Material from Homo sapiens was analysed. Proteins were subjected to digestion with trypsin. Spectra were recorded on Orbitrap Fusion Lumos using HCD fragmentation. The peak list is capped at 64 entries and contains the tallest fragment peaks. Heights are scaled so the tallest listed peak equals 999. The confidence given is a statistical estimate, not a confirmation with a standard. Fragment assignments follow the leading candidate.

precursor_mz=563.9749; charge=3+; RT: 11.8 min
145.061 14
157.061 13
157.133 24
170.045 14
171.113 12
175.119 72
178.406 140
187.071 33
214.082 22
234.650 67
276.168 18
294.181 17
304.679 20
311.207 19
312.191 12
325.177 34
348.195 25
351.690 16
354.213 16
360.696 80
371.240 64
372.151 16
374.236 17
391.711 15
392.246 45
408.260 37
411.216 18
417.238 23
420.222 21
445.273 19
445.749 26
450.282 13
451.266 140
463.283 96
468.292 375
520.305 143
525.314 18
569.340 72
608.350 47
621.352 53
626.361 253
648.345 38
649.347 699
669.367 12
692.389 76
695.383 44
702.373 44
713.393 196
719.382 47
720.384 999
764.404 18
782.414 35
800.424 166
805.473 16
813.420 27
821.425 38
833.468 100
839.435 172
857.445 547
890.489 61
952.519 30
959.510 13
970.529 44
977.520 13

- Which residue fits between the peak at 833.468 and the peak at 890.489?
  A residue mass of 57.021, that of glycine (G), matches the observed gap of 57.021.

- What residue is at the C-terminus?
  Arginine (R)

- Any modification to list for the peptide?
  Yes, this peptide has a TMTpro tag on the N-terminus.

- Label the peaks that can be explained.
  175.119	y1+
371.240	y3+
468.292	y4+
234.650	y4++
569.340	y5+
626.361	y6+
713.393	y7+
800.424	y8+
857.445	y9+
970.529	y10+
392.246	b1+
463.283	b2+
520.305	b3+
649.347	b4+
720.384	b5+
833.468	b6+
890.489	b7+
977.520	b8+
354.213	y3-NH3+
450.282	y4-H2O+
451.266	y4-NH3+
276.168	y5-H2O++
608.350	y6-H2O+
304.679	y6-H2O++
695.383	y7-H2O+
348.195	y7-H2O++
782.414	y8-H2O+
391.711	y8-H2O++
839.435	y9-H2O+
420.222	y9-H2O++
952.519	y10-H2O+
445.273	b2-H2O+
702.373	b5-H2O+
959.510	b8-H2O+
621.352	a4+
692.389	a5+
805.473	a6+
145.061	int GS
171.113	int LG
187.071	int GE
294.181	int PPV

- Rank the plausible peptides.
  (tmtpro)-SAGEALGSSGTPPVR
Certainty: very strong

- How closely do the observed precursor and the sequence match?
  The calculated m/z equals 563.9745; accordingly, the error equals +0.6 ppm.